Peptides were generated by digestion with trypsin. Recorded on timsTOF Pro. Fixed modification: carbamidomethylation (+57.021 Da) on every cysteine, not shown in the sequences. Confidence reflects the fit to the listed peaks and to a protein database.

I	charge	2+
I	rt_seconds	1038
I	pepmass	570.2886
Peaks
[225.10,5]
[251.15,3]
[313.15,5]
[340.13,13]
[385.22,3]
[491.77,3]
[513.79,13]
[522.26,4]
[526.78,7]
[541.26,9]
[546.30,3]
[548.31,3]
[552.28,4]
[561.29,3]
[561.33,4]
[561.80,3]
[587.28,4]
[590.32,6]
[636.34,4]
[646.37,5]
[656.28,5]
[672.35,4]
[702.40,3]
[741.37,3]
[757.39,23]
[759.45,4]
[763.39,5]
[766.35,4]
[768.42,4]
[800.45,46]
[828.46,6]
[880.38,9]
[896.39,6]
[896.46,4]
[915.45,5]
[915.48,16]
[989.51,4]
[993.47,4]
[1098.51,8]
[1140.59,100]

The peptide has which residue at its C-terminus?
Lysine (K)

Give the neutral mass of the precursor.
1138.563 Da. Working: subtract the proton mass 1.00728 from the m/z, then multiply by 2.

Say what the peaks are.
mz,ion
225.10,b2
340.13,b3
526.78,y9^2+
541.26,int PITND
561.29,parent-H2O^2+
590.32,y5
800.45,y7
880.38,b8
915.48,y8
993.47,b9

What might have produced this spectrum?
SHDPITNDLK
Assignment confidence: 0.99

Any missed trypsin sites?
No, none.